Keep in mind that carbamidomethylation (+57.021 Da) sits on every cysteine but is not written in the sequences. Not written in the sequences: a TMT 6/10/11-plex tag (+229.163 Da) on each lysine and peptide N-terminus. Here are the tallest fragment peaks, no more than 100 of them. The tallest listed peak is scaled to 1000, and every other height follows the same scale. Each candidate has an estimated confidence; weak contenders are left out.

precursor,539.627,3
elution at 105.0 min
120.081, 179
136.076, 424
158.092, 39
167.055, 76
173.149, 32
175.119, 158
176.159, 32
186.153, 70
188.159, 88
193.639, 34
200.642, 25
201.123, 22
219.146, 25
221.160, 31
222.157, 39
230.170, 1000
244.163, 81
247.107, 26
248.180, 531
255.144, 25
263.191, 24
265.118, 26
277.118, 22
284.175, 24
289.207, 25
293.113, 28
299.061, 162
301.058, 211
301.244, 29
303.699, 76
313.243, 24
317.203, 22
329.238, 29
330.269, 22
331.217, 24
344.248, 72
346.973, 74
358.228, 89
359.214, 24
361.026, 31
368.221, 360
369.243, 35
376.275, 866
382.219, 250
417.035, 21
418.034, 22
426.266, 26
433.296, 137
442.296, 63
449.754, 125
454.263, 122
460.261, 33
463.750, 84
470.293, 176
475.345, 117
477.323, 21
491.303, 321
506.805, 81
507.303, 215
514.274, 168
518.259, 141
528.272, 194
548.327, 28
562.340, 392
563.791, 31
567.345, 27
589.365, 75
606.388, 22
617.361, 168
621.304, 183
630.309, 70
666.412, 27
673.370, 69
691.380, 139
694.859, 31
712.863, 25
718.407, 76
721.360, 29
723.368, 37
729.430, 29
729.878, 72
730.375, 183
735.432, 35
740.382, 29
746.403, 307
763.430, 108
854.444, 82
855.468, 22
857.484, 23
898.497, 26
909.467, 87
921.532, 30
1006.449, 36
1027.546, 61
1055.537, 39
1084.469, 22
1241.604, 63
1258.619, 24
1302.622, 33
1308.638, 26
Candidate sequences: {"RTFEYEADK": "99%"}
Molecular formula: C67[13C]8H115N15[15N]2O22
Calculated monoisotopic mass: 1615.8612 Da
Bonds covered: 7 of 8
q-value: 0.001
Protein: DENN domain-containing protein 2B (DENND2B, P78524)
Location: 392-400
Organism: Homo sapiens
Neutral mass: 1615.859 Da
Assignments: 376.275 y1+; 491.303 y2+; 562.340 y3+; 691.380 y4+; 854.444 y5+; 193.639 b1++; 244.163 b2++; 763.430 b4+; 382.219 b4++; 463.750 b5++; 1055.537 b6+; 528.272 b6++; 563.791 b7++; 1241.604 b8+; 621.304 b8++; 673.370 y4-H2O+; 470.293 b2-NH3+; 617.361 b3-NH3+; 746.403 b4-NH3+; 909.467 b5-NH3+; 606.388 a3+; 735.432 a4+; 1027.546 a6+; 265.118 int. EY-CO; 277.118 int. FE; 293.113 int. EY; 120.081 immonium F; 136.076 immonium Y; 230.170 intact tag

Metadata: Species: Homo sapiens. Conditions of this sample: material: lung tissue; clinical group: never-smoker lung adenocarcinoma without EGFR or ALK alteration; extract: tryptic peptides, high-pH reversed-phase fraction, global proteome; fraction: 7. The digesting enzyme was trypsin. MS instrument: Q Exactive | fragmentation: HCD.